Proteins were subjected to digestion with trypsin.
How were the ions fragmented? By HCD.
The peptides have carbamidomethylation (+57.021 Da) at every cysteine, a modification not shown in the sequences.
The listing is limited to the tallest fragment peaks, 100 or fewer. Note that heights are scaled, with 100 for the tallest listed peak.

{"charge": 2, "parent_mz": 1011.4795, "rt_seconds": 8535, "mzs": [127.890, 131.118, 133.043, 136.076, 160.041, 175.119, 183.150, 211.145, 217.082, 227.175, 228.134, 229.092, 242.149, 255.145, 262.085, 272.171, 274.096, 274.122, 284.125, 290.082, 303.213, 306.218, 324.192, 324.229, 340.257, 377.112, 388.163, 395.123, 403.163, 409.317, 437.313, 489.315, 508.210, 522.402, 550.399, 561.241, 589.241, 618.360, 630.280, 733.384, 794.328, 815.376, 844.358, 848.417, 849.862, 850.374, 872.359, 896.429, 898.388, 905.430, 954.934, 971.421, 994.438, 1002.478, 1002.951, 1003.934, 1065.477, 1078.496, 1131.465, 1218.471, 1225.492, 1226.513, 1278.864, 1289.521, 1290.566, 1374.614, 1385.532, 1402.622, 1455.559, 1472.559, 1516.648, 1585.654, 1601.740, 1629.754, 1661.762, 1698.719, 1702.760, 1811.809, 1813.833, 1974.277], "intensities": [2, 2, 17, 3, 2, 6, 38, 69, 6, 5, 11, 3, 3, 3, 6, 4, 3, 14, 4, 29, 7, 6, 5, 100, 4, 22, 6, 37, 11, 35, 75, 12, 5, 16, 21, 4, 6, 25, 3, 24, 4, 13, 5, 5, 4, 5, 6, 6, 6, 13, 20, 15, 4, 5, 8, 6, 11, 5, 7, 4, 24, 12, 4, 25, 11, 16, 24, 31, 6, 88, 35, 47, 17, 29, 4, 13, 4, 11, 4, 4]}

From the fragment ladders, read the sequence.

The 2+ precursor at m/z 1011.4795 corresponds to a neutral mass of 2020.944 Da.

y-ion series, C-terminus onward, starting at 19.018 (water plus a proton):
y2 303.213: +284.195 = tentatively K + R, order unknown
y4 489.315: +186.102 = tentatively S + V, order unknown
y5 618.360: +129.045 = E
y6 733.384: +115.024 = D
y7 848.417: +115.033 = D
y8 905.430: +57.013 = G
y9 1065.477: +160.047 = C(+57.02)
y10 1225.492: +160.015 = C(+57.02)
y11 1385.532: +160.040 = C(+57.02)
y12 1472.559: +87.027 = S
y13 1585.654: +113.095 = L/I
y14 1698.719: +113.065 = L/I
y15 1811.809: +113.090 = L/I
Intact peptide (MH+) less the final y ion: 210.14 = tentatively L/I + P, order unknown

For the b series, read from the N-terminus and start from a proton (1.007):
b2 211.145: +210.138 = tentatively L/I + P, order unknown
b3 324.229: +113.084 = L/I
b4 437.313: +113.084 = L/I
b5 550.399: +113.086 = L/I

The steps fix <gap 210.138>LLLSCCCGDDE<gap 186.102><gap 284.195>, where a mass stands for residues that they leave open. Each L may be isoleucine.

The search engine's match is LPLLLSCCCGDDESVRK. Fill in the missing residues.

- LP: calculated 210.137, observed 210.138
- SV: calculated 186.100, observed 186.102
- RK: calculated 284.196, observed 284.195
The peptide's calculated mass is 2020.938 Da.

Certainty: 99%
What each peak is: immonium C(cam) (133.043), a2 (183.150), b2 (211.145), int(ES) (217.082), int(LL) (227.175), y2 (303.213), b3-H2O (306.218), b3 (324.229), int(LLL) (340.257), a4 (409.317), b4 (437.313), y4 (489.315), a5 (522.402), b5 (550.399), y5 (618.360), y6 (733.384), y7 (848.417), y14²⁺ (849.862), y8 (905.430), y16²⁺ (954.934), parent-H2O²⁺ (1002.478), parent-NH3²⁺ (1002.951), y9 (1065.477), y10 (1225.492), y11 (1385.532), y12 (1472.559), y13 (1585.654), y14 (1698.719), y15 (1811.809)